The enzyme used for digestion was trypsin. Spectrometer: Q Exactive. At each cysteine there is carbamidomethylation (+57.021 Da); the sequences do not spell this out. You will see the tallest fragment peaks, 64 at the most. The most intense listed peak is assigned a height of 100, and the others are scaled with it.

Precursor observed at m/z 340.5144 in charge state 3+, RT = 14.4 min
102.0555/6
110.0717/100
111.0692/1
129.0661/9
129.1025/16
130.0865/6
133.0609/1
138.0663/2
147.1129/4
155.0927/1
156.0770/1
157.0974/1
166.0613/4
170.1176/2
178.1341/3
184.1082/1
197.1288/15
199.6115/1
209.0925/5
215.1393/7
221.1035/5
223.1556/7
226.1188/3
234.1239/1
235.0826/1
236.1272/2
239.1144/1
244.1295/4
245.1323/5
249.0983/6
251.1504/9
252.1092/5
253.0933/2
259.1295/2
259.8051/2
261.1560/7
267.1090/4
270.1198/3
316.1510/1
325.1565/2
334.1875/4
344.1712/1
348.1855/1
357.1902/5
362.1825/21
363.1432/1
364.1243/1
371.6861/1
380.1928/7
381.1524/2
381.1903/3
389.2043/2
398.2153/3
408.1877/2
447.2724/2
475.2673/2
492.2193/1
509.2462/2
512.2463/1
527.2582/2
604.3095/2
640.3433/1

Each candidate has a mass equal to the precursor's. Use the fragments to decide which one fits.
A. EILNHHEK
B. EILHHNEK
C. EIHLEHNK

The answer is C.

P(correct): 99%
Marked peaks: 147.1129 [y1], 261.1560 [y2], 398.2153 [y3], 199.6115 [y3++], 527.2582 [y4], 640.3433 [y5], 389.2043 [y6++], 259.8051 [y6+++], 380.1928 [b3], 129.1025 [y1-H2O], 130.0865 [y1-NH3], 244.1295 [y2-NH3], 381.1903 [y3-NH3], 509.2462 [y4-H2O], 362.1825 [b3-H2O], 475.2673 [b4-H2O], 604.3095 [b5-H2O], 102.0555 [a1], 215.1393 [a2], 223.1556 [int. IH-CO], 239.1144 [int. EH-CO], 249.0983 [int. EH-H2O], 251.1504 [int. IH], 252.1092 [int. HN], 267.1090 [int. EH], 363.1432 [int. EHN-H2O], 381.1524 [int. EHN], 110.0717 [H immonium]